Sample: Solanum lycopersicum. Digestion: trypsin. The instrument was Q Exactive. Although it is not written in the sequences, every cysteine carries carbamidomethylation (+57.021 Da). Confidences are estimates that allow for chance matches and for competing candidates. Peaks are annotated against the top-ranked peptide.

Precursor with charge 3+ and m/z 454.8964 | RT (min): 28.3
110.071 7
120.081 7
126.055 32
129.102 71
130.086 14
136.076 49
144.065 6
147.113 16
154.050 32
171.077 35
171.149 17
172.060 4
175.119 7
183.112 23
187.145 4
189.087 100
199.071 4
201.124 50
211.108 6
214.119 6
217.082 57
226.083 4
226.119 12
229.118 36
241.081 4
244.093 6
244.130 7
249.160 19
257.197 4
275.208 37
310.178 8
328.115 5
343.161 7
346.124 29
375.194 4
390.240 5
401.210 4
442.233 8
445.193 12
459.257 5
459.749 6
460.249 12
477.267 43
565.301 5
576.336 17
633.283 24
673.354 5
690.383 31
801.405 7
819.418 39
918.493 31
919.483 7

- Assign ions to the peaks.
    147.11 y1 +K
  275.21 y2 +K
  477.27 y4 +SD
  576.34 y5 +V
  690.38 y6 +N
  819.42 y7 +E
  918.49 y8 +V
  459.75 y8(2+)
  217.08 b2 +SE
  346.12 b3 +E
  445.19 b4 +V
  129.10 y1-H2O
  130.09 y1-NH3
  257.20 y2-H2O
  459.26 y4-H2O
  673.35 y6-NH3
  801.41 y7-H2O
  401.21 y7-H2O(2+)
  199.07 b2-H2O
  328.12 b3-H2O
  189.09 a2
  201.12 EV-CO internal
  211.11 EV-H2O internal
  214.12 NV internal
  226.08 EN-H2O internal
  229.12 EV internal
  244.09 EN internal
  244.13 DK internal
  343.16 VEN internal
  442.23 VVEN internal

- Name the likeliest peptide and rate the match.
  SEEVVENVSDKK (confidence 99%)

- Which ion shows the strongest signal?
  The identity of the m/z 189.087 peak is a2: the first 2 residues (SE), charge 1+, minus CO.

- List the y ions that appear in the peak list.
  y1, y2, y4, y5, y6, y7 and y8.

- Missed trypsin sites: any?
  Yes; the enzyme missed 1, after K11.